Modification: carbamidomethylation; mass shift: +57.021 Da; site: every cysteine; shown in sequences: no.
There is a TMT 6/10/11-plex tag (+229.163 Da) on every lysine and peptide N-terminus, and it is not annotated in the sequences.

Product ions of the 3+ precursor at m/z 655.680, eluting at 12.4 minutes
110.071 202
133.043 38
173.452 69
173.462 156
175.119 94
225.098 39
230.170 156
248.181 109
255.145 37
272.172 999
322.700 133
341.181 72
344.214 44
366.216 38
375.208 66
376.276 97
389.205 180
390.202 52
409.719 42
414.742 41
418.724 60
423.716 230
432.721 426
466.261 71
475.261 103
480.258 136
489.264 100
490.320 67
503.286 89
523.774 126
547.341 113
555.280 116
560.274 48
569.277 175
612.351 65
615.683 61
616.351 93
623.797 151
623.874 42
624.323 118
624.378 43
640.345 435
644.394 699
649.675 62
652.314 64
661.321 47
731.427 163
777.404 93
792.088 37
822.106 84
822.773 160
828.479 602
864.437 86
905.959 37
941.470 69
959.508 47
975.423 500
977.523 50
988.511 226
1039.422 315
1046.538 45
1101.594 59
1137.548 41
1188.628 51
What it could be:
1. CLHHSICPSPGNK | firm, 99%
Modifications: only the fixed ones
Formula: C78[13C]8H139N23[15N]2O23S2
Monoisotopic mass: 1964.0126 Da
Backbone bonds with an ion: 12 of 12
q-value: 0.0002
Organism: Homo sapiens
Neutral mass: 1964.018 Da
Order not shown by the fragments: none
Identified fragments:
376.276 → y1
490.320 → y2
547.341 → y3
644.394 → y4
322.700 → y4 2+
731.427 → y5
366.216 → y5 2+
828.479 → y6
414.742 → y6 2+
988.511 → y7
1101.594 → y8
1188.628 → y9
390.202 → b1
503.286 → b2
640.345 → b3
777.404 → b4
389.205 → b4 2+
864.437 → b5
432.721 → b5 2+
977.523 → b6
489.264 → b6 2+
1137.548 → b7
569.277 → b7 2+
661.321 → b9 2+
423.716 → b5-H2O 2+
959.508 → b6-H2O
480.258 → b6-H2O 2+
560.274 → b7-H2O 2+
652.314 → b9-H2O 2+
612.351 → a3
649.675 → parent-H2O 3+
225.098 → int HS
110.071 → imm H
133.043 → imm C(cam)
230.170 → whole tag

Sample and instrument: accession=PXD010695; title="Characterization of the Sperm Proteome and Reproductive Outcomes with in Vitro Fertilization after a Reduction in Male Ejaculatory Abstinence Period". Biological source: Homo sapiens. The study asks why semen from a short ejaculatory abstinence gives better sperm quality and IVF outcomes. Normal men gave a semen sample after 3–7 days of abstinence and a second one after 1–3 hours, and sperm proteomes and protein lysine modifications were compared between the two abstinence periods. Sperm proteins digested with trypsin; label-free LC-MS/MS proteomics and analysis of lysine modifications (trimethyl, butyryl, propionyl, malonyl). Recorded for this sample: material: sperm from semen; clinical group: normal. Enzyme: trypsin. MS instrument: Orbitrap Fusion | fragmentation: HCD.